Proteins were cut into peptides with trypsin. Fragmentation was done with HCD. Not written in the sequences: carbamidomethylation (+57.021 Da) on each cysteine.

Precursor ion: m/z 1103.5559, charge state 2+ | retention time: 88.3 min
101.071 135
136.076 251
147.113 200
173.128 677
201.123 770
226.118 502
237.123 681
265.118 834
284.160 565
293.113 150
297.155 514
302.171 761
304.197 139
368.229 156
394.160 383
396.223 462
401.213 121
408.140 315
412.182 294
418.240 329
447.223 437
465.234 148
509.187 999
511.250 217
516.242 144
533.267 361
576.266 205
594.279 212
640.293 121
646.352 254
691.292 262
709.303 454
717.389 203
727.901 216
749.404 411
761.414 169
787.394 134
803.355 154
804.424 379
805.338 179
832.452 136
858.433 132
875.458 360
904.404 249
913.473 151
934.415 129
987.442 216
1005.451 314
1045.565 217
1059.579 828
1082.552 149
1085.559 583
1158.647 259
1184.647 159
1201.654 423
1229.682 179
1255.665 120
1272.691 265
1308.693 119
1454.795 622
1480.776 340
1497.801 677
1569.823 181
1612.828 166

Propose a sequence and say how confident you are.
TVTYEDPQAVGGLASALDN[Deamidated]RK (fairly confident, 90%); alternatively TVTYEDPQAVGGLASALDNR[Deamidated]K (doubtful, 5%)
The doubt is over which residue is modified.

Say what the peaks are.
147.113 (y1) | 418.240 (y3) | 533.267 (y4) | 646.352 (y5) | 717.389 (y6) | 804.424 (y7) | 875.458 (y8) | 1045.565 (y10) | 1201.654 (y12) | 1272.691 (y13) | 1497.801 (y15) | 749.404 (y15^2+) | 1612.828 (y16) | 201.123 (b2) | 302.171 (b3) | 465.234 (b4) | 594.279 (b5) | 709.303 (b6) | 934.415 (b8) | 1005.451 (b9) | 401.213 (y3-17) | 516.242 (y4-17) | 787.394 (y7-17) | 858.433 (y8-17) | 1085.559 (y11-17) | 1255.665 (y13-17) | 1480.776 (y15-17) | 284.160 (b3-18) | 447.223 (b4-18) | 576.266 (b5-18) | 691.292 (b6-18) | 987.442 (b9-18) | 173.128 (a2) | 226.118 (internal-PQ) | 237.123 (internal-TY-28) | 265.118 (internal-TY) | 293.113 (internal-YE) | 297.155 (internal-PQA) | 394.160 (internal-TYE) | 396.223 (internal-PQAV) | 408.140 (internal-YED) | 412.182 (internal-DPQA) | 509.187 (internal-TYED) | 101.071 (immonium Q) | 136.076 (immonium Y)

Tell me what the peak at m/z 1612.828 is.
You are looking at y16 at m/z 1612.828, which corresponds to the last 16 residues (DPQAVGGLASALDNRK), charge 1+.

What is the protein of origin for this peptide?
TOM1-like protein 2 (TOM1L2, Q6ZVM7), residues 401 to 421.